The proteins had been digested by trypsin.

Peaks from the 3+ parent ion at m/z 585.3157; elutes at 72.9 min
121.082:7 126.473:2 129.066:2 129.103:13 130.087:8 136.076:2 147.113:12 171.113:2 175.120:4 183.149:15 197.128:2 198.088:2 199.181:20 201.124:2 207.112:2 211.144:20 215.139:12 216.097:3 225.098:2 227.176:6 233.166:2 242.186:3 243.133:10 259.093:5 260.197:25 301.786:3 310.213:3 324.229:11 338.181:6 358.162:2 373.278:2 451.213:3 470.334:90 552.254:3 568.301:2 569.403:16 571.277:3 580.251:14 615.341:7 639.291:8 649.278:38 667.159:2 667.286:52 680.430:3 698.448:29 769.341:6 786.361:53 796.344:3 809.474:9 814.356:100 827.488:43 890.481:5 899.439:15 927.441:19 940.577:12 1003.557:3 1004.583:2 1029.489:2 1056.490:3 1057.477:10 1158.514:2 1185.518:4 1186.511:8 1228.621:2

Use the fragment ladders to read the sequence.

Precursor m/z 585.3157 at 3+ works out to 1752.925 Da neutral mass.

y ions, from the C-terminus, starting at water plus a proton (19.018):
y1 147.113: +128.095 = K
y2 260.197: +113.084 = L/I
y3 373.278: +113.081 = L/I
y4 470.334: +97.056 = P
y5 569.403: +99.069 = V
y6 698.448: +129.045 = E
y7 827.488: +129.040 = E
y8 940.577: +113.089 = L/I
Beyond the last y ion, up to the whole peptide (MH+): 813.36 = a gap, left open

b series, read from the N-terminus, starting from a proton (1.007):
b ion 451.213: +450.206 = a gap, left open
b ion 580.251: +129.038 = E
b ion 667.286: +87.035 = S
b ion 814.356: +147.070 = F
b ion 927.441: +113.085 = L/I
b ion 1056.490: +129.049 = E
b ion 1185.518: +129.028 = E

What the steps support is [450.206 Da]ESFLEEVPLLK; they leave the rest open. L = Leu or Ile.

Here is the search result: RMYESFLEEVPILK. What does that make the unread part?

Gap 450.206 -> RMY (450.205)
Calculated mass 1752.912 Da; observed 1752.925 Da.

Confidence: 90%
Fragment assignments: 814.356 is b6, 470.334 is y4, 786.361 is a6, 667.286 is b5, 827.488 is y7, 649.278 is b5-H2O, 698.448 is y6, 260.197 is y2, 199.181 is internal IL-CO, 211.144 is internal PI, 927.441 is b7, 569.403 is y5, 183.149 is internal PI-CO, 580.251 is b4, 129.103 is y1-H2O, 215.139 is internal LE-CO, 147.113 is y1, 940.577 is y8, 324.229 is internal PIL, 243.133 is internal LE, 809.474 is y7-H2O, 130.087 is y1-NH3, 639.291 is a5, 227.176 is internal IL, 259.093 is internal EE, 1185.518 is b9, 680.430 is y6-H2O, 796.344 is b6-H2O, 1056.490 is b8, 310.213 is internal VPI, 242.186 is y2-H2O, 451.213 is b3, 136.076 is immonium Y, 197.128 is internal VP, 358.162 is internal EEV, 373.278 is y3